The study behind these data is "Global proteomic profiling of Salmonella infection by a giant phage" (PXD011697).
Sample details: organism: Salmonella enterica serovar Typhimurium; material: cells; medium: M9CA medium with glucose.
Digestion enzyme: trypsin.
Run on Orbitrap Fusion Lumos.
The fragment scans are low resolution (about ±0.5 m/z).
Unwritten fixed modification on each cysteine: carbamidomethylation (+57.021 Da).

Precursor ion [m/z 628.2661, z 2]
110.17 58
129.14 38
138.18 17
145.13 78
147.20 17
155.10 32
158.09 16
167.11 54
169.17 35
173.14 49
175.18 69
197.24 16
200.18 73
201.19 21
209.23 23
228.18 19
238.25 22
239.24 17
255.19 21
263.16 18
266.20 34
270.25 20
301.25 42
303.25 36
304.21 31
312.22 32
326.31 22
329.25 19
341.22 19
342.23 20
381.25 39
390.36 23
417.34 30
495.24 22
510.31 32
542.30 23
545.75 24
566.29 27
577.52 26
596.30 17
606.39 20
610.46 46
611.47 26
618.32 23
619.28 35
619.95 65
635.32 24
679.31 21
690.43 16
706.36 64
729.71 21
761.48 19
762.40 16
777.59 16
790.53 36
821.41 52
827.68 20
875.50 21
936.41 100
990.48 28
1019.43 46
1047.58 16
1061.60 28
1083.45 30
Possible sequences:
  TAM(+15.99)DDAW(+31.99)LER (confidence 0.90)
Monoisotopic mass: 1254.5187 Da
Share of listed intensity explained: 33%
Bonds covered: 8 of 9
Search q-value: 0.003
Neutral mass: 1254.518 Da
Residues whose order the peaks leave open: T1-A2
Explained peaks:
145.13,a2
155.10,b2-H2O
158.09,y1-NH3
173.14,b2
175.18,y1
304.21,y2
417.34,y3
542.30,y8²⁺
618.32,y4-NH3
619.28,p-H2O²⁺
635.32,y4
706.36,y5
821.41,y6
936.41,y7
1083.45,y8